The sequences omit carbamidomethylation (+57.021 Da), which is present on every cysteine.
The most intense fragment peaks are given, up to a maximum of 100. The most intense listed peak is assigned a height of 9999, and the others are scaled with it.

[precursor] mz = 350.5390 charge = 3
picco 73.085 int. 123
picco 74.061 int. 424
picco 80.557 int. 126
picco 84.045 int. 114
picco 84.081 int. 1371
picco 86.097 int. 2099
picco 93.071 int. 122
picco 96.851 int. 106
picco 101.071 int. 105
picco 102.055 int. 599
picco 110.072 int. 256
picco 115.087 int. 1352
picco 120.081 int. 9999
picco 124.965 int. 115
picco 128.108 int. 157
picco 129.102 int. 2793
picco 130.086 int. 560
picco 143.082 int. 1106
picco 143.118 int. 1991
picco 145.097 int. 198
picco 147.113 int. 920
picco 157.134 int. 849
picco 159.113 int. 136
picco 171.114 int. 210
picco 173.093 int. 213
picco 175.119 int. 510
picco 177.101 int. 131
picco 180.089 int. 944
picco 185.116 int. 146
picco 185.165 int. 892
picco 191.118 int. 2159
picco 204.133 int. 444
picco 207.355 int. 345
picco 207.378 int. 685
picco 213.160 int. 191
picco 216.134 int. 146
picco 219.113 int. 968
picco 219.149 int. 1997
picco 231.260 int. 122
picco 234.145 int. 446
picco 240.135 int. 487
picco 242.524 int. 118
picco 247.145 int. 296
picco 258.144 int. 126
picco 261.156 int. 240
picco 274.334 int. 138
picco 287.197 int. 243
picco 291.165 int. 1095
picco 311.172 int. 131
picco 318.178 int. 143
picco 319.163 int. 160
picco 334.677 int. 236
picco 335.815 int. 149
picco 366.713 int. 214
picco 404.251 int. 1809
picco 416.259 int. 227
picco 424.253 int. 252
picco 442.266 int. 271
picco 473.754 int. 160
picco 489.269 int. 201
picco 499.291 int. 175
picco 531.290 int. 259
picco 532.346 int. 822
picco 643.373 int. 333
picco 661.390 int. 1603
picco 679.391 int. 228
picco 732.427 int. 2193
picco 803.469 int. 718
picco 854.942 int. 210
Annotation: y1 147.11, y1^2 74.06, y2 234.15, y3 291.17, y4 404.25, y5 532.35, y6 661.39, y7 732.43, y7^2 366.71, y8 803.47, b2 247.15, b3 318.18, y1-H2O 129.10, y1-NH3 130.09, y2-H2O 216.13, y6-H2O 643.37, a2 219.15, int(AA-CO) 115.09, int(AA) 143.08, int(LG-CO) 143.12, int(LG) 171.11, int(FA-CO) 191.12, int(FA) 219.11, int(EK-H2O) 240.14, int(EK) 258.14, int(AEKL) 442.27, E-H2O immonium 84.05, K-NH3 immonium 84.08, L/I immonium 86.10, E immonium 102.06, F immonium 120.08
Rank 1: VFAAEKLGSK
Est. probability: 99%
Formula: C48H80N12O14
Mass error: +3.3 ppm
Cleavages seen: 8 of 9
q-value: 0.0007
Residues the ladder does not order: V1-F2

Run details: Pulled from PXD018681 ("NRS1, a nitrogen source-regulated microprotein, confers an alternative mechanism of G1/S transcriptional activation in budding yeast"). Taxon: Saccharomyces cerevisiae. Proteolytic enzyme: trypsin. Mass spectrometer used: Q Exactive HF.